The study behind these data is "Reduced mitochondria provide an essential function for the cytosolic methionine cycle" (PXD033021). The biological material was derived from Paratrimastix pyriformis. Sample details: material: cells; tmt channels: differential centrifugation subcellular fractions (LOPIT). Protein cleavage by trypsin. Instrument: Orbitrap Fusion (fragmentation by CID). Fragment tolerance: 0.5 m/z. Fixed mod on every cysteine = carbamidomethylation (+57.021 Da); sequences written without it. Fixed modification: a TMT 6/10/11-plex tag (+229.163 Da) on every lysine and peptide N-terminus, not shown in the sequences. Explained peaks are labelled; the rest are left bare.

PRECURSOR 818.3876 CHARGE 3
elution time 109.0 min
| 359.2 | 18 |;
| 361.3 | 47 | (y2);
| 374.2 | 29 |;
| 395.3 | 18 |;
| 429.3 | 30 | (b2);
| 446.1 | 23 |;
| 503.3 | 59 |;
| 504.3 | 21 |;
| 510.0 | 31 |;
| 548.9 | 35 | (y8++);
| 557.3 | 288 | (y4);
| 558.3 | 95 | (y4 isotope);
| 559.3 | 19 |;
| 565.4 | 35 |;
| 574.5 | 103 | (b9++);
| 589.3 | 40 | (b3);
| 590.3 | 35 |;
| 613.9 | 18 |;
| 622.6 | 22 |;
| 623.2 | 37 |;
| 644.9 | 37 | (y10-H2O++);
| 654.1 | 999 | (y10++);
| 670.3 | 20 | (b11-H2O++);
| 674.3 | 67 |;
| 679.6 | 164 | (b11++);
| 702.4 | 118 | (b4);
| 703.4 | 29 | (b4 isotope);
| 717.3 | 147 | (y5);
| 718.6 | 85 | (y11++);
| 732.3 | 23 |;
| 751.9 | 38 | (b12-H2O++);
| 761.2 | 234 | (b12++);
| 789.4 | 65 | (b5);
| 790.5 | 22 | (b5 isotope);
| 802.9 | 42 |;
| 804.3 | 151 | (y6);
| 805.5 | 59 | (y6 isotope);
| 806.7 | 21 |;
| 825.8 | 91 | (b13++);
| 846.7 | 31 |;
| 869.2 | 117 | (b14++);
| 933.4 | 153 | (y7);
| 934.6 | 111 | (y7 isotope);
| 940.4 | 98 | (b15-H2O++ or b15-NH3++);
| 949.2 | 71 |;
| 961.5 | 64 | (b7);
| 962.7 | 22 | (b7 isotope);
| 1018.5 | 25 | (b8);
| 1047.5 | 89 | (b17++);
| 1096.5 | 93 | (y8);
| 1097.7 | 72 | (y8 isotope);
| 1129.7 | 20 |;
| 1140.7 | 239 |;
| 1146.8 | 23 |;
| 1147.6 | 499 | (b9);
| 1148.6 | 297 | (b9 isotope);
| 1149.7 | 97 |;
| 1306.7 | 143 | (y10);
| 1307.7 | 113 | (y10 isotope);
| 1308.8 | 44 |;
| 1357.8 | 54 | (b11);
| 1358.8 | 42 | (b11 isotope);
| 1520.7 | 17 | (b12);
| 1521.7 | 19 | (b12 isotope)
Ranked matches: {"QACLSGDGEPLYESCPVWR": "almost certain"}
Mods: only the fixed ones; Chemical formula: C103[13C]4H162N27[15N]O34S2; Error: +2.3 ppm; Backbone bonds with an ion: 13 of 18; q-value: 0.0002; Taxon: Paratrimastix pyriformis; Observed mass: 2452.141 Da; Order not shown by the fragments: Q1-A2, G6-D7, P10-L11, P16-V17, W18-R19